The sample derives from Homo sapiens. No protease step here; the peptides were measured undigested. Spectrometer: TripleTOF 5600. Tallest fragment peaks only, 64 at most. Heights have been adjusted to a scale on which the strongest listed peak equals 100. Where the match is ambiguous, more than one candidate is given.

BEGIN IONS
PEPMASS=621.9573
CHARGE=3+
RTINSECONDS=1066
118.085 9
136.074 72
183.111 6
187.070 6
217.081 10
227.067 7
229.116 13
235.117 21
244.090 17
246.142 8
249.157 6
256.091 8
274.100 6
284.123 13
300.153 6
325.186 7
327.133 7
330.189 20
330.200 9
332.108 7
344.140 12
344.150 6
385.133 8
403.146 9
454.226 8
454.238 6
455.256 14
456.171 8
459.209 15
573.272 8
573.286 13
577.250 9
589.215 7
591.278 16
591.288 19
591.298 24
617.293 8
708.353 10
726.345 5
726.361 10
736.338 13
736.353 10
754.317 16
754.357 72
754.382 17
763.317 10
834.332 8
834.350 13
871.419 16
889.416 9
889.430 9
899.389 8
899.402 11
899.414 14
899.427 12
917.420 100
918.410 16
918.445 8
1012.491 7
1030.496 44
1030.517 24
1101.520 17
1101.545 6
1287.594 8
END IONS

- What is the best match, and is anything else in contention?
  1. HPINEYYIADASEDQV (high)

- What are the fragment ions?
  118.085 y1+, 246.142 y2+, 577.250 y5+, 763.317 y7+, 834.350 y8+, 235.117 b2+, 591.288 b5+, 754.357 b6+, 917.420 b7+, 459.209 b7++, 1030.496 b8+, 1101.545 b9+, 1287.594 b11+, 229.116 y2-NH3+, 344.150 y3-NH3+, 330.189 b3-H2O+, 573.272 b5-H2O+, 736.338 b6-H2O+, 899.402 b7-H2O+, 1012.491 b8-H2O+, 726.361 a6+, 889.416 a7+, 187.070 AD internal, 217.081 SE internal, 244.090 NE internal, 256.091 DAS-H2O internal, 274.100 DAS internal, 300.153 IAD internal, 325.186 PIN internal, 327.133 YY internal, 332.108 SED internal, 403.146 DASE internal, 454.226 PINE internal, 456.171 EYY internal, 617.293 PINEY internal, 136.074 Imm-Y, 918.410 b7+ isotope

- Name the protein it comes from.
  Sortilin-related receptor (SORL1, Q92673), residues 344 to 359.

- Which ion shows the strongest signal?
  It is b7+ at m/z 917.420: the first 7 residues (HPINEYY), charge 1+.